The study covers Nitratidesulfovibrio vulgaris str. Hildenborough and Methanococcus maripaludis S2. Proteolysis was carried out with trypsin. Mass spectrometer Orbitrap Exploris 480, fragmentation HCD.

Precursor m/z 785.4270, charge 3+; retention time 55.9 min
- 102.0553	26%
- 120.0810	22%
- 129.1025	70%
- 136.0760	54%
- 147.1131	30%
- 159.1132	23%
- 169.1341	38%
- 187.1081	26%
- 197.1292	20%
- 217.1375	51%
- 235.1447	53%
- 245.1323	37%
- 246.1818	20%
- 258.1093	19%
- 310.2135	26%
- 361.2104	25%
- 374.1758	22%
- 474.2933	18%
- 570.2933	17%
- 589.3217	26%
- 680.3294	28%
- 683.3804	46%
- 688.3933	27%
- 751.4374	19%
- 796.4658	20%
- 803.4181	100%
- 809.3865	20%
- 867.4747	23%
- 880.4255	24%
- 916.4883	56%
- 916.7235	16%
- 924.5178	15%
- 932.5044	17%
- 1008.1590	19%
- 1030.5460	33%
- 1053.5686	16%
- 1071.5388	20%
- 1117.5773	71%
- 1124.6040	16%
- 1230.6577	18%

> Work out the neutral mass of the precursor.
2353.259 Da, found by subtracting 1.00728 from the m/z and multiplying the difference by 3.

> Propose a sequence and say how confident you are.
LMEPVILAGEALSNIDVDIDVK
Assignment confidence: confident

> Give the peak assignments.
{"imm(E)": 102.0553, "y1-18": 129.1025, "y1": 147.1131, "int(PV-28)": 169.1341, "int(PV)": 197.1292, "a2": 217.1375, "b2": 245.1323, "y2": 246.1818, "int(AGE)": 258.1093, "int(PVI)": 310.2135, "y3": 361.2104, "b3": 374.1758, "y4": 474.2933, "b5": 570.2933, "y5": 589.3217, "b6": 683.3804, "y6": 688.3933, "b7": 796.4658, "y7": 803.4181, "b9": 924.5178, "y9": 1030.5460, "b10": 1053.5686, "y10": 1117.5773, "b11": 1124.6040, "y11": 1230.6577}

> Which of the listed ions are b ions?
b2, b3, b5, b6, b7, b9, b10 and b11.

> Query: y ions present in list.
y1, y2, y3, y4, y5, y6, y7, y9, y10 and y11.

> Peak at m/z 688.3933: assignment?
m/z 688.3933 is labelled y6, which refers to the last 6 residues (VDIDVK), charge 1+.